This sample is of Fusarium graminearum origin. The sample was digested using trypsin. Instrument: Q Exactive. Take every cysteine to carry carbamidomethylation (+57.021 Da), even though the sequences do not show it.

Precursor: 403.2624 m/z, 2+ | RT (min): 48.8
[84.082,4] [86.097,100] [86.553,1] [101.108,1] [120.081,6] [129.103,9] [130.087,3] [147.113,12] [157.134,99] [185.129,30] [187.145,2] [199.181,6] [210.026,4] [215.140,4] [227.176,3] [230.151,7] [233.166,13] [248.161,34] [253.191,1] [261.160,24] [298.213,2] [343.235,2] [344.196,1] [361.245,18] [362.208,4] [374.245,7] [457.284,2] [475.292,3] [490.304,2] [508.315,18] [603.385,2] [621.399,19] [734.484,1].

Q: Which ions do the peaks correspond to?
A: 84.082 -> imm. K-NH3 | 86.097 -> imm. L/I | 101.108 -> imm. K | 120.081 -> imm. F | 129.103 -> y1-H2O | 130.087 -> y1-NH3 | 147.113 -> y1 | 157.134 -> a2 | 185.129 -> b2 | 187.145 -> LT-CO internal | 199.181 -> LL-CO internal | 215.140 -> LT internal | 227.176 -> LL internal | 230.151 -> y2-H2O | 233.166 -> LF-CO internal | 248.161 -> y2 | 261.160 -> LF internal | 298.213 -> b3 | 343.235 -> y3-H2O | 344.196 -> FLT-H2O internal | 361.245 -> y3 | 362.208 -> FLT internal | 374.245 -> LLF internal | 475.292 -> LFLT internal | 490.304 -> y4-H2O | 508.315 -> y4 | 603.385 -> y5-H2O | 621.399 -> y5 | 734.484 -> y6

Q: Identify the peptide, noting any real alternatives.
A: ALLFLTK
Probability correct: 0.99
Other contenders: none found

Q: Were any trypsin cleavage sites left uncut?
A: Missed sites: 0.

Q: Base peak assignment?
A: m/z 86.097 is imm. L/I: the immonium ion of leucine or isoleucine.

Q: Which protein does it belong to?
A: GTP cyclohydrolase 1 (MDCFG202_LOCUS232174, A0A2H3H3T7, Gibberella zeae), residues 170 to 176; it is shared, with other genes numbering 1.